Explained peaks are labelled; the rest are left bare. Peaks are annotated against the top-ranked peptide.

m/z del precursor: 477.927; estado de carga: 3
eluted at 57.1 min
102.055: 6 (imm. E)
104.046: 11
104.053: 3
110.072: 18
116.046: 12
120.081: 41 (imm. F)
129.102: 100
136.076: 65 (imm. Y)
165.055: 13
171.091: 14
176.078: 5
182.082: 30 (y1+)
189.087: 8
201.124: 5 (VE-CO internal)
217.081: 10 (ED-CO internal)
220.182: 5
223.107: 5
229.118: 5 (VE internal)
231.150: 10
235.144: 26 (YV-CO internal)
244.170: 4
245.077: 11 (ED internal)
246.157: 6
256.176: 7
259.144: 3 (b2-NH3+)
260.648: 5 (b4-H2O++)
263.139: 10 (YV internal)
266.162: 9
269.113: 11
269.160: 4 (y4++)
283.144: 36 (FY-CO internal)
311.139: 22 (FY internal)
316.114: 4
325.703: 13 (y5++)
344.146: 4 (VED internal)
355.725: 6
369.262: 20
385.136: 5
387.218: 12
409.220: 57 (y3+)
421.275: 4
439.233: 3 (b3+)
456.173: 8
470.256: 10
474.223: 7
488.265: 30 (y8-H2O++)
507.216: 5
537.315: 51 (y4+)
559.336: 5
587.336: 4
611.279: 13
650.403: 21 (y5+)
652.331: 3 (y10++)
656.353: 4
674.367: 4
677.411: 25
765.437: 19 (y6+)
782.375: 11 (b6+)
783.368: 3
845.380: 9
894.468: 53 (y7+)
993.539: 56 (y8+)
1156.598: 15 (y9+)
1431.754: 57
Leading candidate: KFYVEDLKARY
Chance of being right: 0.99
Modifications: none
Theoretical neutral mass: 1430.7558 Da
Matched intensity: 58%
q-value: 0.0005
Residues the ladder does not order: A9-R10

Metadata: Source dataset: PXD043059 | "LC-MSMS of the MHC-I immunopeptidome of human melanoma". Material from Homo sapiens was analysed. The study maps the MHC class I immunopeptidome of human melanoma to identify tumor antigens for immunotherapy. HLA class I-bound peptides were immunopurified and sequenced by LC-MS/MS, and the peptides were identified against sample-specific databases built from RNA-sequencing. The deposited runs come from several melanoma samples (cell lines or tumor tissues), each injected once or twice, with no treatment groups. Experimental condition: extract: MHC class I immunoprecipitated peptides. The workflow contained no protease digestion step. The peptides were measured on orbitrap.